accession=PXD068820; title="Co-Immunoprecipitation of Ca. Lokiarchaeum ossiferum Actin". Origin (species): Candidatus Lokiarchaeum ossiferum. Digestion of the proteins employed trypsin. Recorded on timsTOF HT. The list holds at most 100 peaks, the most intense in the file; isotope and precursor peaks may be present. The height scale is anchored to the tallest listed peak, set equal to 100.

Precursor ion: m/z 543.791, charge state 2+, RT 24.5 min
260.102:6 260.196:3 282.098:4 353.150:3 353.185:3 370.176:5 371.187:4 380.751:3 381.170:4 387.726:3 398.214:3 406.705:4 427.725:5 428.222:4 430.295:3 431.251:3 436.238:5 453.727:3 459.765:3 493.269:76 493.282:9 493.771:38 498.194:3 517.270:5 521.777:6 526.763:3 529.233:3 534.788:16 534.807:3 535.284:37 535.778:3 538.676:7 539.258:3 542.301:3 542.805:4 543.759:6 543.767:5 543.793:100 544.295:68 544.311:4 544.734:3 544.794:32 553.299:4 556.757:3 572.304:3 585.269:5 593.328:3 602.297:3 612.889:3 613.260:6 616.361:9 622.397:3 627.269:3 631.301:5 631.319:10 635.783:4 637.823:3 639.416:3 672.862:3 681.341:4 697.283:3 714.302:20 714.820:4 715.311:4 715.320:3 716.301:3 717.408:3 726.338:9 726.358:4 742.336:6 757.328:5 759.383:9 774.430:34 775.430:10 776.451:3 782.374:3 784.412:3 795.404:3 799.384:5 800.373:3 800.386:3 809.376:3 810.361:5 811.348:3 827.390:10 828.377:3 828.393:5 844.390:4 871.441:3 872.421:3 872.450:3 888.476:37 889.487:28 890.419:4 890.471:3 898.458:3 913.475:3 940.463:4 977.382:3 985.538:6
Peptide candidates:
1) TPNGTEGGIIK 0.99
PTMs: none
Monoisotopic mass: 1085.5717 Da
Bonds covered: 9 of 10
Source protein: Elongation factor 2 (NEF87_001175, A0ABY6HN09)
Taxon: Candidatus Lokiarchaeum
Measured neutral mass: 1085.567 Da
Stretches of unproven order: E6-G7
Ion assignments: 260.196 (y(2)); 430.295 (y(4)); 616.361 (y(6)); 717.408 (y(7)); 774.430 (y(8)); 387.726 (y(8)^2); 888.476 (y(9)); 985.538 (y(10)); 493.269 (y(10)^2); 370.176 (b(4)); 714.302 (b(8)); 827.390 (b(9)); 940.463 (b(10)); 871.441 (y(9)-NH3); 436.238 (y(9)-NH3^2); 353.150 (b(4)-NH3); 697.283 (b(8)-NH3); 809.376 (b(9)-H2O); 810.361 (b(9)-NH3); 534.788 (precursor-H2O^2); 535.284 (precursor-NH3^2); 543.793 (precursor^2); 493.771 (y(10)^2 13C); 544.295 (precursor^2 13C); 544.794 (precursor^2 13C2); 715.311 (b(8) 13C); 775.430 (y(8) 13C); 828.393 (b(9) 13C); 872.450 (y(9)-NH3 13C); 889.487 (y(9) 13C)